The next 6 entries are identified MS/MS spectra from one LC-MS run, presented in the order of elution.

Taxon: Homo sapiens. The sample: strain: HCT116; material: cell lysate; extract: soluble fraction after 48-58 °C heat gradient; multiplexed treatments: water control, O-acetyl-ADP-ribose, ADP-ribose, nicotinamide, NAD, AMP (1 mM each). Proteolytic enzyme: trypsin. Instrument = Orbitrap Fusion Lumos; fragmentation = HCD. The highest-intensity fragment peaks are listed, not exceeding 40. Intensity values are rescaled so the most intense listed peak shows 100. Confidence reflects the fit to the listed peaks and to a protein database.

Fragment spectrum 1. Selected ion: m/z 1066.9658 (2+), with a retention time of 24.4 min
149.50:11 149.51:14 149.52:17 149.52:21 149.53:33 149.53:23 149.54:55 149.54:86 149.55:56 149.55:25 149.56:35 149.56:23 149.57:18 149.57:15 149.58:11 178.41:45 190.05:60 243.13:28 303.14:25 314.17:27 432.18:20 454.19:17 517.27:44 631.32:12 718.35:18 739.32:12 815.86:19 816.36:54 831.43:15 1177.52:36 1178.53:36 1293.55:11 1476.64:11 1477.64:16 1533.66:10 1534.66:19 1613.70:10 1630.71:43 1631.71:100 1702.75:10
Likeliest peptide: (+42.01)-M(+15.99)LEAPGPSDGC(+57.02)ELSNPSASR
Estimated probability: 99%
Interpreted peaks: 190.05: b1, 303.14: b2, 314.17: internal-LEA, 432.18: b3, 454.19: internal-PGPSD, 517.27: y5, 631.32: y6, 718.35: y7, 815.86: y16^2+, 831.43: y8, 1177.52: y11, 1178.53: y11 iso1, 1476.64: y14, 1477.64: y14 iso1, 1533.66: y15, 1613.70: y16-17, 1630.71: y16

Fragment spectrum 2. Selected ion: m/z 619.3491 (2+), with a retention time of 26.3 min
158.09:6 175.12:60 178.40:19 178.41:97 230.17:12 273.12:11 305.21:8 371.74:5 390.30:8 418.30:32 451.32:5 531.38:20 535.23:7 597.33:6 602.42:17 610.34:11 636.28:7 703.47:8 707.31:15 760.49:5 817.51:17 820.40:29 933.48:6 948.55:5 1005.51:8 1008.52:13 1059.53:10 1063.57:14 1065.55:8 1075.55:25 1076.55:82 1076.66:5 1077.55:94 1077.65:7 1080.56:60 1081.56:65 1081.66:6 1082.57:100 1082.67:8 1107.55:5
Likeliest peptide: (+304.21)-LLATGGMDR
Estimated probability: 99%
Interpreted peaks: 158.09: y1-17, 175.12: y1, 273.12: y2-17, 305.21: whole tag, 390.30: a1, 418.30: b1, 531.38: b2, 535.23: y5, 602.42: b3, 610.34: prec-18^2+, 636.28: y6, 703.47: b4, 707.31: y7, 760.49: b5, 817.51: b6, 820.40: y8, 948.55: b7, 1063.57: b8

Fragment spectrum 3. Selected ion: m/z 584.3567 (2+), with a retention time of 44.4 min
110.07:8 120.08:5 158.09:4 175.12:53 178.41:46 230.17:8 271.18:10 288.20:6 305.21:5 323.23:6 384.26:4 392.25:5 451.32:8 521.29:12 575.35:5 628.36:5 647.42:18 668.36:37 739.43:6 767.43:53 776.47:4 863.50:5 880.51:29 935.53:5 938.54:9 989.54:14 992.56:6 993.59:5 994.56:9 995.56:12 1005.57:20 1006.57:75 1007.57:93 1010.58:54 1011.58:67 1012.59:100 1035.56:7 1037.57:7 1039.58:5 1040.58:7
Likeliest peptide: (+304.21)-SEFVILR
Estimated probability: 99%
Interpreted peaks: 120.08: imm F, 158.09: y1-17, 175.12: y1, 271.18: y2-17, 288.20: y2, 305.21: whole tag, 384.26: y3-17, 392.25: b1, 521.29: b2, 575.35: prec-18^2+, 647.42: y5, 668.36: b3, 739.43: a4, 767.43: b4, 776.47: y6, 880.51: b5, 993.59: b6

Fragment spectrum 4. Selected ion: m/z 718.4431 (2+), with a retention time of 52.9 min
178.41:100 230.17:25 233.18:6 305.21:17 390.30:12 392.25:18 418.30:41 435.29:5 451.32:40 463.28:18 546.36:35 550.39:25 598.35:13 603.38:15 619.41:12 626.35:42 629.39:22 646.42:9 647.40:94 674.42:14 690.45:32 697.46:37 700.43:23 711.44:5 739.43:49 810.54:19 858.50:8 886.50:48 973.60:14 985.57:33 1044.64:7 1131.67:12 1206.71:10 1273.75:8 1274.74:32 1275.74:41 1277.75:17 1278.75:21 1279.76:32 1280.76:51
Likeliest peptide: (+304.21)-SAYLFVK(+304.21)
Estimated probability: 99%
Interpreted peaks: 305.21: whole tag, 392.25: b1, 435.29: a2, 451.32: y1, 463.28: b2, 550.39: y2, 598.35: a3, 626.35: b3, 697.46: y3, 711.44: a4, 739.43: b4, 810.54: y4, 858.50: a5, 886.50: b5, 973.60: y5, 985.57: b6, 1044.64: y6

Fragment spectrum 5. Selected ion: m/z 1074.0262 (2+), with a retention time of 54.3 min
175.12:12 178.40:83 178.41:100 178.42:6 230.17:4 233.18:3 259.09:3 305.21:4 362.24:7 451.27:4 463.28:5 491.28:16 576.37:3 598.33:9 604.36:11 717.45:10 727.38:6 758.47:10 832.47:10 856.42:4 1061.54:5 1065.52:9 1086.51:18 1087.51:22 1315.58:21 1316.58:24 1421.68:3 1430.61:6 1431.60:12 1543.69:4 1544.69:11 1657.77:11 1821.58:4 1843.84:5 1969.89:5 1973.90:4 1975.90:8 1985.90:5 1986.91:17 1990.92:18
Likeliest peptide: (+304.21)-GEIIDNDTEEEFYLR
Estimated probability: 99%
Interpreted peaks: 175.12: y1, 305.21: whole tag, 362.24: b1, 451.27: y3, 463.28: a2, 491.28: b2, 576.37: a3, 598.33: y4, 604.36: b3, 717.45: b4, 727.38: y5, 832.47: b5, 856.42: y6, 1061.54: b7, 1086.51: y8, 1087.51: y8 iso1, 1315.58: y10, 1316.58: y10 iso1, 1430.61: y11, 1543.69: y12

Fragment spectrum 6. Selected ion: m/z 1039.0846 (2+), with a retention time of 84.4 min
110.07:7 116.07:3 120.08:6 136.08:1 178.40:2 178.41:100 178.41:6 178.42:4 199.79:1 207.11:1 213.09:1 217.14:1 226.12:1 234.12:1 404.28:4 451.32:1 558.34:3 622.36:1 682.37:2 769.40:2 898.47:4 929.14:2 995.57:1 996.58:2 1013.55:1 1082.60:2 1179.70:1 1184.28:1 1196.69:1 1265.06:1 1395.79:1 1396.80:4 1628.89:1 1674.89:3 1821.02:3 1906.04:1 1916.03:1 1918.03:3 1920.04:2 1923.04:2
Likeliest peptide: (+304.21)-VYDSLLALPQDLQAAR
Estimated probability: 90%
Interpreted peaks: 136.08: imm Y, 404.28: b1, 558.34: y5, 682.37: b3, 769.40: b4, 898.47: y8, 995.57: b6, 1082.60: y10, 1179.70: b8, 1395.79: y13